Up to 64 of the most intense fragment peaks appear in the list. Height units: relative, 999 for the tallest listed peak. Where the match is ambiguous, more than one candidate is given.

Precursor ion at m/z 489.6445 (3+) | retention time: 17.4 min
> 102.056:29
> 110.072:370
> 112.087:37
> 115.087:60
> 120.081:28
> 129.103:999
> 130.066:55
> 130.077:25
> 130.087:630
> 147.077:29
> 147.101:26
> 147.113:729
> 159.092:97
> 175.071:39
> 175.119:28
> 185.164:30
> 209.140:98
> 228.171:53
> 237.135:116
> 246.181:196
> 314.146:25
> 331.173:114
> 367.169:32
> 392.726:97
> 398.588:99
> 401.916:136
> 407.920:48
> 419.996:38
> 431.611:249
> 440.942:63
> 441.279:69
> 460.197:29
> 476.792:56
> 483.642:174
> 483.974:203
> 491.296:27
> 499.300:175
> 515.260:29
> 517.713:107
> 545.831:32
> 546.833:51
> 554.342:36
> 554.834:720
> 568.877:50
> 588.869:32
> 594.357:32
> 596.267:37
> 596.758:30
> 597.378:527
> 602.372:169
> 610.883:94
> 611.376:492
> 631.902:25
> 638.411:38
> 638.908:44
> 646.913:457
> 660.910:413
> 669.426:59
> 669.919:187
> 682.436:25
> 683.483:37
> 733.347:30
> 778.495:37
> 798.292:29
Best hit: SSRPSLRPVKIVK
Confidence: very high
PTMs: none; Molecular formula: C65H119N21O17; Precursor mass error: +1.6 ppm; Cleavages seen: 7 of 12; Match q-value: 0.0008; Neutral mass: 1465.912 Da; Order taken from the database: P4-S5, L6-R7, P8-K10
Ions assigned: 147.113 y1 | 246.181 y2 | 683.483 y6 | 568.877 y10^2 | 175.071 b2 | 331.173 b3 | 515.260 b5 | 392.726 b7^2 | 554.834 b10^2 | 611.376 b11^2 | 660.910 b12^2 | 129.103 y1-H2O | 130.087 y1-NH3 | 228.171 y2-H2O | 314.146 b3-NH3 | 545.831 b10-H2O^2 | 602.372 b11-H2O^2 | 147.077 a2 | 483.642 prec-H2O^3 | 483.974 prec-NH3^3 | 112.087 immonium R-NH3

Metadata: Recorded for this sample: material: dried whole insect powder. Protease: trypsin. The instrument used was Q Exactive HF.